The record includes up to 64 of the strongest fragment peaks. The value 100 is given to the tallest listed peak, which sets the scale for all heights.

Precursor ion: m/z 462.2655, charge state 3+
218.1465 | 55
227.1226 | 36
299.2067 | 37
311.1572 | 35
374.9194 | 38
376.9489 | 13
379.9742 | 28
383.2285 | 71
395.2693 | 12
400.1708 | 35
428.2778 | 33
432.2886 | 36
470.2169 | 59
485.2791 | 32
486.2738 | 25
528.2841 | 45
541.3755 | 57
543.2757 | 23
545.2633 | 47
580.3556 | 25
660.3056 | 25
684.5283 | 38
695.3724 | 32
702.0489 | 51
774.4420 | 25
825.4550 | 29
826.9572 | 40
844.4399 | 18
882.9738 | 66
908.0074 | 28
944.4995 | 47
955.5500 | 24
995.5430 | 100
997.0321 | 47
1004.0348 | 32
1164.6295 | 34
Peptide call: GLKDALDMLPLAK - 0.90
Modified residues: none; Monoisotopic mass: 1383.7796 Da; Error: -3.5 ppm; Matched intensity: 21%; Bond coverage: 5 of 12; Organism: Caulobacter vibrioides; Precursor neutral mass: 1383.775 Da; Order not fixed by the main ion series: G1-K3, L6-M8, L9-L11, A12-K13
Ion assignments: 218.1465 (y2) | 299.2067 (b3) | 395.2693 (int LPLA) | 485.2791 (b5) | 486.2738 (y9++) | 541.3755 (y5) | 580.3556 (b6-H2O) | 695.3724 (b7-H2O) | 844.4399 (b8)

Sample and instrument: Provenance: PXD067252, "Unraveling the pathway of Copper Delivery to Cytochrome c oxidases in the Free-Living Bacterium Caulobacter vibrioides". The specimen is from Caulobacter vibrioides NA1000. Recorded for this sample: strain: NA1000; material: whole cells. The enzyme used for digestion was trypsin. The measurements were made on timsTOF Pro.